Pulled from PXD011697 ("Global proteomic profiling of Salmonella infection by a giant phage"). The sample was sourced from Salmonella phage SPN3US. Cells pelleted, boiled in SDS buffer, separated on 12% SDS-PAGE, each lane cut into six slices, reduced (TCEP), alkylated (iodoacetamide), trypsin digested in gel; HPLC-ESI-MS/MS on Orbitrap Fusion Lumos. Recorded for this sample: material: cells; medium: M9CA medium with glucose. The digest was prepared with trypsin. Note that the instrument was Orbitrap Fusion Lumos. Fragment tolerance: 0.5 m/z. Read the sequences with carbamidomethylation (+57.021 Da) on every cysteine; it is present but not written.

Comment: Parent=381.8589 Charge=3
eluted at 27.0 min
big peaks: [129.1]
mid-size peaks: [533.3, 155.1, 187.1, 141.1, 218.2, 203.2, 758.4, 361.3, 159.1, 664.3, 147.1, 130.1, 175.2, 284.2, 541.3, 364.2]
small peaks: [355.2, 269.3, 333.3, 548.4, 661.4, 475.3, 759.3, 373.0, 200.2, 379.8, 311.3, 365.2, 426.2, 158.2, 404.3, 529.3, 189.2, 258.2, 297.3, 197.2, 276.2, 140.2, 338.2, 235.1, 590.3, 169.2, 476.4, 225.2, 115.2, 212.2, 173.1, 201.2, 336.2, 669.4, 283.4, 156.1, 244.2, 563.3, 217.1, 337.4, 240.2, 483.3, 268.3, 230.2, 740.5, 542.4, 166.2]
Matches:
- ADAKPADAADAK, good
- ADAKPDAAADAK, speculative
The fragments do not clearly separate these candidates.
Elemental formula: C47H78N14O19; Calculated monoisotopic mass: 1142.5568 Da; Bonds covered: 10 of 11; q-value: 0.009; Neutral mass: 1142.555 Da; Residues the ladder does not order: A1-D2
Marked peaks (first sequence): {"129.1": "y1-H2O", "147.1": "y1", "159.1": "a2", "187.1": "b2", "200.2": "y2-H2O", "218.2": "y2", "258.2": "b3", "333.3": "y3", "379.8": "y8++", "404.3": "y4", "475.3": "y5", "483.3": "b5", "590.3": "y6", "661.4": "y7", "669.4": "b7", "758.4": "y8", "759.3": "y8 iso1"}